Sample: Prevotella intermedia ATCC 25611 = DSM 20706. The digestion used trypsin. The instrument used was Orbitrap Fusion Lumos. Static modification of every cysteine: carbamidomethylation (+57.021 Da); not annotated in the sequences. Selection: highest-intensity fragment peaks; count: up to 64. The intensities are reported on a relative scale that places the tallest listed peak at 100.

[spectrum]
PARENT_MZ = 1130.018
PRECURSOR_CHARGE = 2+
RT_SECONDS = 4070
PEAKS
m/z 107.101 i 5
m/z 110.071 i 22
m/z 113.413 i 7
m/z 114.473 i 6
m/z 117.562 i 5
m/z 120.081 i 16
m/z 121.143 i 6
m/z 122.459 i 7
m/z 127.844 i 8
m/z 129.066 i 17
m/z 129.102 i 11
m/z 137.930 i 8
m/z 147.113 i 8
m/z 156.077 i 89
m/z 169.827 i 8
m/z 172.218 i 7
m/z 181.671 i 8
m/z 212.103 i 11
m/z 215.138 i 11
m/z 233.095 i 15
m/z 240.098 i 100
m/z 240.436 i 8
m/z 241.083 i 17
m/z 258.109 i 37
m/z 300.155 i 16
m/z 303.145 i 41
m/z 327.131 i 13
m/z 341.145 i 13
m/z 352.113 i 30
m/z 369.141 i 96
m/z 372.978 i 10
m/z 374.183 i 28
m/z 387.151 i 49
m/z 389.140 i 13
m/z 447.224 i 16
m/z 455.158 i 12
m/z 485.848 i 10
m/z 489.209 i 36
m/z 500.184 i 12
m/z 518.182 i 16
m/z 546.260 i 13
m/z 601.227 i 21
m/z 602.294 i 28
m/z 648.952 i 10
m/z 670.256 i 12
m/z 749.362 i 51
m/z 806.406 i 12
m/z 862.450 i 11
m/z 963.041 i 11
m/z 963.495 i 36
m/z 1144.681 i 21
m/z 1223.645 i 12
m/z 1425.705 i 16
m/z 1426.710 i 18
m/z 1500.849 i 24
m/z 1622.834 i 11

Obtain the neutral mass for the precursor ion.
2258.021 Da, obtained as 2 × (m/z − 1.00728).

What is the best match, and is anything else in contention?
1) EQEMTSQSDFITLFIDAFH - 99%

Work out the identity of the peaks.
[(240.098, "b2-H2O"), (369.141, "b3-H2O"), (156.077, "y1"), (749.362, "y6"), (387.151, "b3"), (303.145, "y2"), (258.109, "b2"), (489.209, "y4"), (963.495, "y8"), (602.294, "y5"), (374.183, "y3"), (110.071, "imm. H"), (601.227, "b5-H2O"), (1426.710, "y12 isotope"), (241.083, "b2-NH3"), (1425.705, "y12"), (300.155, "int IDA"), (120.081, "imm. F"), (447.224, "int FIDA"), (233.095, "int MT"), (500.184, "b4-H2O"), (1223.645, "y10"), (862.450, "y7"), (215.138, "int IT")]

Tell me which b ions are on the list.
b2 and b3.

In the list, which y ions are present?
y1, y2, y3, y4, y5, y6, y7, y8, y10 and y12.

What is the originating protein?
Multifunctional fusion protein (secD, A0A2G8I9Q0), residues 110 to 128 (not unique: other genes encoding it, 1).

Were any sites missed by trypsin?
No.